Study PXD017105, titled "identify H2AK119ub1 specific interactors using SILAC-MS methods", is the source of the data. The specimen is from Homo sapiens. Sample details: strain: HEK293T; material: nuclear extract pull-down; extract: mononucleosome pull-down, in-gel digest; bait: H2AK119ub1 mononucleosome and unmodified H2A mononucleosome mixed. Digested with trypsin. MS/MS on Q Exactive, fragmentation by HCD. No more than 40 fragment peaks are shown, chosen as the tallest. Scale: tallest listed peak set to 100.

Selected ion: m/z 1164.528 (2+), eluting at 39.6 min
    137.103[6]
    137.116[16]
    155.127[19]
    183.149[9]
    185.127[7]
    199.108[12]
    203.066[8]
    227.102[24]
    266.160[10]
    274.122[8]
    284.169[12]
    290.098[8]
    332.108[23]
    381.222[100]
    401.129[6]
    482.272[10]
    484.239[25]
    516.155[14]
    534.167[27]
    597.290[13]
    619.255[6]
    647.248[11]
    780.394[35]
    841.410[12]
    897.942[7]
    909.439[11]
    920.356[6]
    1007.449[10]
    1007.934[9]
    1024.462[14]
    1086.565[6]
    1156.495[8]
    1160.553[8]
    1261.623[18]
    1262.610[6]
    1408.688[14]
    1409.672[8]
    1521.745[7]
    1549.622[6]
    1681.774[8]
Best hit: SDSEDIC[Carbamidomethyl]LFTK[Label:13C(6)15N(2)]DEPNSTPEK[Label:13C(6)15N(2)] [0.99]
Formula: C84[13C]12H150N20[15N]4O40S
Calculated mass: 2327.0446 Da
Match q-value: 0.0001
Precursor neutral mass: 2327.041 Da
What each peak is: 155.127 (y1) | 284.169 (y2) | 381.222 (y3) | 482.272 (y4) | 780.394 (y7) | 909.439 (y8) | 1024.462 (y9) | 1261.623 (y11) | 1408.688 (y12) | 841.410 (y14^2) | 897.942 (y15^2) | 203.066 (b2) | 290.098 (b3) | 534.167 (b5) | 647.248 (b6) | 920.356 (b8) | 137.116 (y1-18) | 266.160 (y2-18) | 1007.449 (y9-17) | 401.129 (b4-18) | 516.155 (b5-18) | 619.255 (a6) | 199.108 (TP internal) | 227.102 (EP internal) | 274.122 (IC[Carbamidomethyl] internal) | 332.108 (DSE internal)